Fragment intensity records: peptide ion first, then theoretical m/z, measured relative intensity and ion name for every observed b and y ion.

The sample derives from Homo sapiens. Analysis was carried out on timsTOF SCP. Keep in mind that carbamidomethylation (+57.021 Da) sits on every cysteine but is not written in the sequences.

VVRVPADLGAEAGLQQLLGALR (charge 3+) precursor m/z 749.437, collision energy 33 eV
288.203|46(y2) 355.245|54(b3) 359.240|57(y3) 416.262|70(y4)
425.761|87(b8++) 454.272|74(b9++) 454.314|62(b4) 489.790|100(b10++)
506.319|72(y9++) 529.346|44(y5) 534.830|79(y10++) 554.311|60(b11++)
589.830|82(b12++) 618.341|51(b13++) 622.404|19(b6) 634.870|62(y12++)
642.430|38(y6) 674.883|78(b14++) 737.430|54(b7) 738.912|71(b15++)
770.488|42(y7) 802.941|50(b16++) 850.515|62(b8) 859.483|6(b17++)
898.547|59(y8) 907.536|28(b9) 916.025|59(b18++) 944.536|32(b19++)
978.573|49(b10) 980.055|41(b20++) 1011.631|50(y9) 1068.652|24(y10)
1107.616|48(b11) 1139.690|35(y11) 1178.653|78(b12) 1235.674|44(b13)

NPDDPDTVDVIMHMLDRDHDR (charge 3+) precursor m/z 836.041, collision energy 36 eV
327.130|96(b3) 442.157|87(b4) 539.210|96(b5) 769.372|89(y12++)
876.419|87(y14++) 1032.983|66(y17++) 1090.497|100(y18++) 1148.010|60(y19++)
1166.502|78(b20++)

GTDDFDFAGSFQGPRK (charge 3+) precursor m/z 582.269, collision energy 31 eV
389.130|70(b4) 400.267|31(y3) 438.738|80(y8++) 457.288|92(y4)
474.257|97(y9++) 547.791|83(y10++) 585.347|41(y5) 605.304|54(y11++)
651.226|100(b6) 678.838|17(y12++) 732.415|26(y6) 736.352|72(y13++)
793.865|77(y14++) 819.447|50(y7) 876.469|39(y8) 947.506|65(y9)
1094.574|50(y10)

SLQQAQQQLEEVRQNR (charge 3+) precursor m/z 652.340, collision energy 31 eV
287.164|43(y4++) 329.182|19(b3) 336.699|37(y5++) 401.220|20(y6++)
417.220|18(y3) 457.241|25(b4) 465.741|31(y7++) 522.283|15(y8++)
528.278|29(b5) 586.313|31(y9++) 650.342|66(y10++) 656.336|19(b6)
672.390|15(y5) 714.371|18(y11++) 749.890|44(y12++) 784.395|57(b7)
813.919|100(y13++) 877.948|37(y14++)

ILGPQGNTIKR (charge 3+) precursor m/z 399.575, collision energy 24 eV
227.175|36(b2) 303.214|43(y2) 344.709|47(y6++) 381.250|25(b4)
408.738|48(y7++) 416.298|21(y3) 457.264|38(y8++) 485.775|52(y9++)
517.346|39(y4) 542.317|64(y10++) 631.389|35(y5) 688.410|100(y6)
781.420|26(b8) 816.469|31(y7) 913.521|22(y8) 970.543|3(y9)

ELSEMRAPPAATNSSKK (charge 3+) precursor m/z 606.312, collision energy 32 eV
243.134|80(b2) 563.315|50(y5) 614.344|24(y12++) 664.362|20(y6)
728.348|100(b14++) 735.400|36(y7) 787.901|74(y15++) 806.437|49(y8)
817.387|69(b7) 903.489|84(y9) 1000.542|65(y10) 1082.530|10(b10)

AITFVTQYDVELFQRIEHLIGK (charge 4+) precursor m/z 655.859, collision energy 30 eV
317.218|89(y3) 405.248|88(y7++) 532.313|53(b5) 620.862|98(y10++)
633.361|39(b6) 677.404|78(y11++) 741.925|61(y12++) 761.419|18(b7)
791.459|100(y13++) 848.973|74(y14++) 930.504|50(y15++) 965.589|11(y8)
1045.057|65(y17++) 1093.648|42(y9) 1094.592|50(y18++) 1240.716|19(y10)

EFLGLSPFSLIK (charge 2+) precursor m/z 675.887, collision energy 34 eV
390.202|63(b3) 447.224|88(b4) 460.313|46(y4) 607.381|83(y5)
791.466|100(y7) 961.572|72(y9) 1074.656|40(y10)